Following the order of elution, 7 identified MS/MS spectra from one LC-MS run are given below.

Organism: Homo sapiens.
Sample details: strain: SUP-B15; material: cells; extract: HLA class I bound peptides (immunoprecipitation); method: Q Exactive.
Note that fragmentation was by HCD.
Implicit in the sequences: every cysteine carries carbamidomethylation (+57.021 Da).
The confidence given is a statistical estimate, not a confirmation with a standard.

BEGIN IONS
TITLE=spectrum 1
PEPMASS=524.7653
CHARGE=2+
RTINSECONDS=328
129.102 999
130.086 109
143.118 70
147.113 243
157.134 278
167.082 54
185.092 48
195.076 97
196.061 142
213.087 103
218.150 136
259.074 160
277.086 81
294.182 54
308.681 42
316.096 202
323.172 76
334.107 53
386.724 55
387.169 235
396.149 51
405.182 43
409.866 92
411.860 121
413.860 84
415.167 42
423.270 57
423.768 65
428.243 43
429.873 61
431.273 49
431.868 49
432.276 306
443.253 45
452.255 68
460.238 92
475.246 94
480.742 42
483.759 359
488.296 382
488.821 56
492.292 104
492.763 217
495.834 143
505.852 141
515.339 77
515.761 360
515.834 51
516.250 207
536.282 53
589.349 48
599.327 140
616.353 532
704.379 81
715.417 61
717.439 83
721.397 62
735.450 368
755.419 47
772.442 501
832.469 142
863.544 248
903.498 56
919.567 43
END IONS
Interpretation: EM(+15.99)GVQGGRAK
Chance of being right: 99%
Modifications: oxidation on M2
Assigned peaks:
129.102 y1-H2O+
130.086 y1-NH3+
147.113 y1+
213.087 b2-CH4SO+
218.150 y2+
259.074 b2-H2O+
277.086 b2+
308.681 y6++
316.096 b3-H2O+
334.107 b3+
386.724 y8++
415.167 b4-H2O+
428.243 y9-CH4SO++
431.273 y4+
460.238 y9++
488.296 y5+
492.763 parent-CH4SO++
515.761 parent-H2O++
516.250 parent-NH3++
599.327 y6-NH3+
616.353 y6+
715.417 y7+
755.419 y8-NH3+
772.442 y8+

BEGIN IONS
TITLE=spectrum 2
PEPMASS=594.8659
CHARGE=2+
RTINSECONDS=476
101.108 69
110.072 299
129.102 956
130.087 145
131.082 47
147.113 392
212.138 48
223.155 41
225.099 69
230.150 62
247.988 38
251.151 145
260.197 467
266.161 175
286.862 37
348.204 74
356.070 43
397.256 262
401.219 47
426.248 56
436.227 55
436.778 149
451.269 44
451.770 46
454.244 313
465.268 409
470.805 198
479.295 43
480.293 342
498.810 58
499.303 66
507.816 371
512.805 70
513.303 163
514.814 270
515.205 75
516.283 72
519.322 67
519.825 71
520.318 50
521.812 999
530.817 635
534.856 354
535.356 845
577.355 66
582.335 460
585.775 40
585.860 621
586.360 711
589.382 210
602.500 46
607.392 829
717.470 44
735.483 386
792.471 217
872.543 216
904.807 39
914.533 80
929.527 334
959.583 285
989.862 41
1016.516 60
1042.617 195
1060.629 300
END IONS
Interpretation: KTSHKPLHLK
Chance of being right: 99%
Modifications: none
Assigned peaks:
101.108 a1+
110.072 imm H
129.102 y1-H2O+
130.087 y1-NH3+
147.113 y1+
212.138 b2-H2O+
223.155 internal LH-CO
225.099 internal SH
230.150 b2+
251.151 internal LH
260.197 y2+
266.161 internal HK
348.204 internal PLH
397.256 y3+
426.248 a4+
436.227 b4-H2O+
436.778 y7++
454.244 b4+
465.268 b8++
480.293 y8++
512.805 b9-H2O++
513.303 b9-NH3++
521.812 b9++
530.817 y9++
582.335 b5+
585.860 parent-H2O++
586.360 parent-H2O++ isotope
607.392 y5+
735.483 y6+
792.471 b7+
872.543 y7+
929.527 b8+
959.583 y8+
1042.617 b9+
1060.629 y9+

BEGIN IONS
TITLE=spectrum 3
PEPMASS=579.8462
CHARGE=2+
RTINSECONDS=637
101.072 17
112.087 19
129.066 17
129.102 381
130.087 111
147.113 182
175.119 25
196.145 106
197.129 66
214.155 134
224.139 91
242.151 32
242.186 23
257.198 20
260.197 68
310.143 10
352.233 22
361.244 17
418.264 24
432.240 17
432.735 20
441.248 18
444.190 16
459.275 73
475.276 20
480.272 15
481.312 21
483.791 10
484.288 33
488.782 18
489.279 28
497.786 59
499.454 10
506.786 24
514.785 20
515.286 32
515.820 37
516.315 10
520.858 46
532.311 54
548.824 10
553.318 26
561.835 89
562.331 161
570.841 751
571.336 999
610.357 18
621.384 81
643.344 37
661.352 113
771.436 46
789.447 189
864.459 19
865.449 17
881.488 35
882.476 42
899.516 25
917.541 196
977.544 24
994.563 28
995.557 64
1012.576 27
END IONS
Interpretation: QLKKENGTLK
Chance of being right: 99%
Modifications: none
Assigned peaks:
101.072 a1+
129.102 y1-H2O+
130.087 y1-NH3+
147.113 y1+
214.155 a2+
224.139 b2-H2O+
242.151 b2+
242.186 y2-H2O+
257.198 internal KK
260.197 y2+
352.233 b3-H2O+
361.244 y3+
418.264 y4+
441.248 b8-H2O++
459.275 y8++
481.312 b4-NH3+
497.786 b9-H2O++
506.786 b9++
515.286 y5-NH3+
515.820 y9++
532.311 y5+
570.841 parent-H2O++
571.336 parent-NH3++
610.357 b5-NH3+
643.344 y6-H2O+
661.352 y6+
771.436 y7-H2O+
789.447 y7+
881.488 b8-H2O+
882.476 b8-NH3+
917.541 y8+
994.563 b9-H2O+
995.557 b9-NH3+
1012.576 b9+

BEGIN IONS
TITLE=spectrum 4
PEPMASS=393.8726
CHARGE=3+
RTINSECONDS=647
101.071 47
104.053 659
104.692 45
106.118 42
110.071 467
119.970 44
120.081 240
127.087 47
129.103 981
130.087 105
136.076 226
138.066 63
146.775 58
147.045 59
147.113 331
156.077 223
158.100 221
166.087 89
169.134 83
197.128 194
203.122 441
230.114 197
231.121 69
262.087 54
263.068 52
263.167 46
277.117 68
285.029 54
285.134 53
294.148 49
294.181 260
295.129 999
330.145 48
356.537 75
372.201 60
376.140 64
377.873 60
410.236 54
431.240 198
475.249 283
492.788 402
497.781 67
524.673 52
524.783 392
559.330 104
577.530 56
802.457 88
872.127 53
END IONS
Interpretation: MVM(+15.99)DKKHFK
Chance of being right: 99%
Modifications: oxidation on M3
Assigned peaks:
104.053 imm M
110.071 imm H
120.081 imm F
129.103 y1-H2O+
130.087 y1-NH3+
147.113 y1+
203.122 a2+
263.068 internal M(+15.99)D
285.134 internal HF
294.181 y2+
431.240 y3+
475.249 y7++
492.788 y8-CH4SO++
524.783 y8++
559.330 y4+
802.457 y6+

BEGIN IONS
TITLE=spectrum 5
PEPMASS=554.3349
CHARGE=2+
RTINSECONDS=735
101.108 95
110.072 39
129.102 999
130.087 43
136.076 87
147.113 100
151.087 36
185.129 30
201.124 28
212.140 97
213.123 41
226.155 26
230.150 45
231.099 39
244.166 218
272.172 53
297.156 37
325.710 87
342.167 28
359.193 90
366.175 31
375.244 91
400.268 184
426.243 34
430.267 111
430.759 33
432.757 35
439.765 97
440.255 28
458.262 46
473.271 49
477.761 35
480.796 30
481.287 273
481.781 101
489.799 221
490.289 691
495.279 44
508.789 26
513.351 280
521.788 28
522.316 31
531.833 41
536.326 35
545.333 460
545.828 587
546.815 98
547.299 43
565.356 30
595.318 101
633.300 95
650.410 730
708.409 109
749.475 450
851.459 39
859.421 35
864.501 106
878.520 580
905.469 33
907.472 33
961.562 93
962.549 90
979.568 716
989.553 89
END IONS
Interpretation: KTEVHIRPK
Chance of being right: 99%
Modifications: none
Assigned peaks:
101.108 a1+
110.072 imm H
129.102 y1-H2O+
130.087 y1-NH3+
147.113 y1+
212.140 b2-H2O+
213.123 b2-NH3+
226.155 y2-H2O+
230.150 b2+
231.099 internal TE
244.166 y2+
325.710 y5++
342.167 b3-NH3+
359.193 b3+
366.175 internal EVH
375.244 y6++
400.268 y3+
430.267 a4+
430.759 y7-H2O++
432.757 b7++
439.765 y7++
440.255 b4-H2O+
458.262 b4+
481.287 b8++
490.289 y8++
513.351 y4+
545.333 parent-H2O++
545.828 parent-NH3++
595.318 b5+
650.410 y5+
708.409 b6+
749.475 y6+
864.501 b7+
878.520 y7+
961.562 b8+
962.549 y8-NH3+
979.568 y8+

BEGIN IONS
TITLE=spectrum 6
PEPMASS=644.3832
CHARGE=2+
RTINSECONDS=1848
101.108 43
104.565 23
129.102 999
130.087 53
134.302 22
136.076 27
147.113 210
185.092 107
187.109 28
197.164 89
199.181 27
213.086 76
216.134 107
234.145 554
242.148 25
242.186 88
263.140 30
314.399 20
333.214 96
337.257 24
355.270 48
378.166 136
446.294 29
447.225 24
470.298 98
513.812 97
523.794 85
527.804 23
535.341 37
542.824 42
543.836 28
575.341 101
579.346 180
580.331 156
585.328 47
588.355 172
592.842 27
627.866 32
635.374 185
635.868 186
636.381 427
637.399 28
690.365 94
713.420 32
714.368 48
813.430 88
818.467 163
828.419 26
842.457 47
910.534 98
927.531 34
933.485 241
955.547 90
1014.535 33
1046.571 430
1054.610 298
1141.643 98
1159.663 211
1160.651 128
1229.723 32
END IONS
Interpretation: KLLDKDELVSK
Chance of being right: 99%
Modifications: none
Assigned peaks:
101.108 a1+
129.102 y1-H2O+
130.087 y1-NH3+
147.113 y1+
187.109 internal VS
216.134 y2-H2O+
234.145 y2+
242.186 b2+
333.214 y3+
337.257 b3-H2O+
355.270 b3+
446.294 y4+
470.298 b4+
523.794 y9++
527.804 b9++
575.341 y5+
580.331 y10++
635.374 parent-H2O++
635.868 parent-NH3++
690.365 y6+
713.420 b6+
818.467 y7+
842.457 b7+
933.485 y8+
955.547 b8+
1046.571 y9+
1054.610 b9+
1141.643 b10+
1159.663 y10+

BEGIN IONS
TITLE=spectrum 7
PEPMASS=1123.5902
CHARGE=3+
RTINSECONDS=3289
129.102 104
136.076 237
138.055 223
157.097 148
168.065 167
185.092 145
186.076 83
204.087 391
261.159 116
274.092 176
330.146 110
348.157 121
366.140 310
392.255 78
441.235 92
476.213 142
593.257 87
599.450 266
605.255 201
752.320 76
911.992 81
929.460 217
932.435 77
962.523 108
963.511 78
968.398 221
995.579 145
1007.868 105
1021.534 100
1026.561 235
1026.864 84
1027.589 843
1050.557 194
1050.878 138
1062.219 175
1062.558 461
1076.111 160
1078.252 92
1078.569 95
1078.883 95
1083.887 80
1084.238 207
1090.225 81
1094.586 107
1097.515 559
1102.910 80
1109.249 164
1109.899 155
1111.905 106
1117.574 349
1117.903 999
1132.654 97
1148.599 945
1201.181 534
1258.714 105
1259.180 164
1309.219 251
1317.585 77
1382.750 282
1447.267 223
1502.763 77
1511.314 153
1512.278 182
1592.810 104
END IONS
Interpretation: SPYQEFTDHLVKTHTRVSVQRTQAPAVATT
Chance of being right: 90%
Modifications: none
Assigned peaks:
136.076 imm Y
157.097 a2+
185.092 b2+
330.146 b3-H2O+
348.157 b3+
476.213 b4+
605.255 b5+
752.320 b6+
911.992 y17++
962.523 y18++
968.398 b8+
1007.868 y27+++
1026.561 y19++
1062.219 y28+++
1062.558 y28+++ isotope
1076.111 y20++
1117.574 parent-H2O+++
1117.903 parent-NH3+++
1132.654 y21++
1201.181 y22++
1309.219 y24++
1317.585 b11+
1382.750 y25++
1447.267 y26++
1502.763 y27-NH3++
1511.314 y27++
1592.810 y28++